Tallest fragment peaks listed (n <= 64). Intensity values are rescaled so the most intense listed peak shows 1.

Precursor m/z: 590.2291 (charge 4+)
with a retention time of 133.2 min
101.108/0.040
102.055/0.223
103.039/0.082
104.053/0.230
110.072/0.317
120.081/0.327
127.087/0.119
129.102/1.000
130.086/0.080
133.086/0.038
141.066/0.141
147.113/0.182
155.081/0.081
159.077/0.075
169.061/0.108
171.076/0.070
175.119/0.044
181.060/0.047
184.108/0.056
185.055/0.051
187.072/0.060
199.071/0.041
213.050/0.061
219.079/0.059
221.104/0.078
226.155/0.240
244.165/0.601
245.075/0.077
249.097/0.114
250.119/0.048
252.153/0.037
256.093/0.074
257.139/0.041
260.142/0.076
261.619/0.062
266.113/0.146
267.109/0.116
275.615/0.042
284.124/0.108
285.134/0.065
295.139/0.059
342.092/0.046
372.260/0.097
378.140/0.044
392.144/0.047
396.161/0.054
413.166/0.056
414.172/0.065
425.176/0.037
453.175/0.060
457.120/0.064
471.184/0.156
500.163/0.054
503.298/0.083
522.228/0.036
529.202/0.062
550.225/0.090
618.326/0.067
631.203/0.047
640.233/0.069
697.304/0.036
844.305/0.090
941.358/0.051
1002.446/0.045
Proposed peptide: EGPGEEHFEDMAS(ph)DEDMKPK
Chance of being right: 0.90
Modifications: phosphorylation on S13
Monoisotopic mass: 2356.8865 Da
Mass error: +0.3 ppm
Cleavages seen: 7 of 19
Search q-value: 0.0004
Measured neutral mass: 2356.887 Da
Fragment matches:
101.108/0.040 "imm(K)"
102.055/0.223 "a1"
103.039/0.082 "?"
104.053/0.230 "imm(M)"
110.072/0.317 "imm(H)"
120.081/0.327 "imm(F)"
127.087/0.119 "?"
129.102/1.000 "y1-H2O"
130.086/0.080 "y1-NH3"
133.086/0.038 "?"
141.066/0.141 "?"
147.113/0.182 "y1"
155.081/0.081 "?"
159.077/0.075 "a2"
169.061/0.108 "b2-H2O"
171.076/0.070 "?"
175.119/0.044 "?"
181.060/0.047 "?"
184.108/0.056 "?"
185.055/0.051 "?"
187.072/0.060 "b2"
199.071/0.041 "?"
213.050/0.061 "?"
219.079/0.059 "?"
221.104/0.078 "?"
226.155/0.240 "y2-H2O"
244.165/0.601 "y2"
245.075/0.077 "?"
249.097/0.114 "?"
250.119/0.048 "?"
252.153/0.037 "y4²⁺"
256.093/0.074 "?"
257.139/0.041 "?"
260.142/0.076 "?"
261.619/0.062 "?"
266.113/0.146 "b3-H2O"
267.109/0.116 "?"
275.615/0.042 "?"
284.124/0.108 "b3"
285.134/0.065 "?"
295.139/0.059 "?"
342.092/0.046 "?"
372.260/0.097 "y3"
378.140/0.044 "?"
392.144/0.047 "int. FED"
396.161/0.054 "?"
413.166/0.056 "int. PGEE"
414.172/0.065 "?"
425.176/0.037 "?"
453.175/0.060 "int. GEEH"
457.120/0.064 "?"
471.184/0.156 "?"
500.163/0.054 "?"
503.298/0.083 "y4"
522.228/0.036 "?"
529.202/0.062 "int. HFED"
550.225/0.090 "int. PGEEH"
618.326/0.067 "y5"
631.203/0.047 "?"
640.233/0.069 "?"
697.304/0.036 "?"
844.305/0.090 "?"
941.358/0.051 "?"
1002.446/0.045 "y9-H3PO4"

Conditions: The sample material stems from Homo sapiens. The sample: health: multiple myeloma; strain: MM.1S; extract: phosphopeptide enrichment (Fe3+-IMAC). The digestion used trypsin. Peptides were fragmented with HCD and the spectra were recorded on Q Exactive Plus.